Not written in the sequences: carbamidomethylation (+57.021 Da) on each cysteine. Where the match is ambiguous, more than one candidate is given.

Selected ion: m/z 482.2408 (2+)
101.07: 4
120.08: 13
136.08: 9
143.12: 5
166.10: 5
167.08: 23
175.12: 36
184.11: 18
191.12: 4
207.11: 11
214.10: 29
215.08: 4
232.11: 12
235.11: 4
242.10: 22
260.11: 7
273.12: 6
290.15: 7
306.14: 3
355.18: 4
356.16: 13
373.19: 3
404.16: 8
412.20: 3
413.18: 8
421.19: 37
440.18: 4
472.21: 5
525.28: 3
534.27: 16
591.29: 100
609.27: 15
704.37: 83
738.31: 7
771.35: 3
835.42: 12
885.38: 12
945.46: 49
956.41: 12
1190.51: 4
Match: QMLGIMDR (secure, 99%)
Modifications: none
Elemental formula: C39H70N12O12S2
Mass error: -0.7 ppm
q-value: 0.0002
Observed mass: 962.467 Da
Stretches of unproven order: none
Interpreted peaks: y5 at 591.29 | y6 at 704.37 | y3 at 421.19 | y1 at 175.12 | b2-H2O at 242.10 | y4 at 534.27 | b3-NH3 at 356.16 | y7 at 835.42 | a2 at 232.11 | y3-NH3 at 404.16 | b4-NH3 at 413.18 | b2 at 260.11 | y2 at 290.15 | y2-NH3 at 273.12 | b3-H2O at 355.18 | a1 at 101.07 | b3 at 373.19 | b4-H2O at 412.20 | b5-H2O at 525.28 | b7-H2O at 771.35
Probably co-isolated: QAEEYLSFAFEHCHR (4+, m/z 481.72): y3 at 472.21 | y4 at 609.27 | y5 at 738.31 | y6 at 885.38 | y7 at 956.41 | y9 at 1190.51

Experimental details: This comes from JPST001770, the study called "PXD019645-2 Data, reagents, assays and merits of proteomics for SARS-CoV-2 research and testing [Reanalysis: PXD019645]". Protein digestion was performed with trypsin. Mass spectrometer used: Orbitrap Fusion Lumos.